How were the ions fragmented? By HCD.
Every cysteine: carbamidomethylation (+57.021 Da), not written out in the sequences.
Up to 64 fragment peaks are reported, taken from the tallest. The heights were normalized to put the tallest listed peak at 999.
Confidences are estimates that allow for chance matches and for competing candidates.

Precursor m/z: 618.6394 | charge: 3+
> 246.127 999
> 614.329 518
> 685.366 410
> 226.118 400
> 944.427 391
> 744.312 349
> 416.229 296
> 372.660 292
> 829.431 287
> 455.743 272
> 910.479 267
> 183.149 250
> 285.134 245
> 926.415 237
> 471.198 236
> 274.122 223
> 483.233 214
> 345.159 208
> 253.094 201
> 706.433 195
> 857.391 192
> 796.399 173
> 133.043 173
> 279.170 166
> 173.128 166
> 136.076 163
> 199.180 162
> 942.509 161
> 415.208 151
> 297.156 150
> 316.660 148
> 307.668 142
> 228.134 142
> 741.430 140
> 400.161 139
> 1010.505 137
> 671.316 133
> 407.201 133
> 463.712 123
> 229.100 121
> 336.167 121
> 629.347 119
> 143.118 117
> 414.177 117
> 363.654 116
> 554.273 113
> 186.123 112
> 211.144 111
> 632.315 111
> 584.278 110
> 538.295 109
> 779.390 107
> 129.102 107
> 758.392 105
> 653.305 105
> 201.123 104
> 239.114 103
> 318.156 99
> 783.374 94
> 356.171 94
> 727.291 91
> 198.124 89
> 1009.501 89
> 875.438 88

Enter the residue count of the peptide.
16 residues long.

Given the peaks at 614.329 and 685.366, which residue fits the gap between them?
Between the peaks lies a gap of 71.037, matching alanine (A), for which the residue mass is 71.037.

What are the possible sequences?
CLAFHDISPQAPTHFL
Confidence: 99%
Other contenders: none

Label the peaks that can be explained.
133.043 a1, 173.128 int IS-CO, 198.124 int PQ-CO, 201.123 int IS, 226.118 int PQ, 239.114 int TH, 246.127 a2, 253.094 int HD, 274.122 b2, 279.170 y2, 285.134 int FH, 297.156 int PQA, 307.668 y5²⁺, 318.156 int PTH-H2O, 336.167 int PTH, 345.159 b3, 356.171 int AFH, 363.654 b6-H2O²⁺, 372.660 b6²⁺, 400.161 int FHD, 407.201 int APTH, 416.229 y3, 455.743 y8²⁺, 463.712 b8-H2O²⁺, 471.198 int AFHD, 483.233 int PTHF, 614.329 y5, 632.315 int PQAPTH, 685.366 y6, 744.312 b6, 796.399 y7-NH3, 857.391 b7, 910.479 y8, 926.415 b8-H2O, 944.427 b8

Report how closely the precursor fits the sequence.
Calculation gives m/z 618.6383, hence an error of +1.8 ppm.

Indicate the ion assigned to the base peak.
That peak, m/z 246.127, is a2: the first 2 residues (CL), charge 1+, minus CO.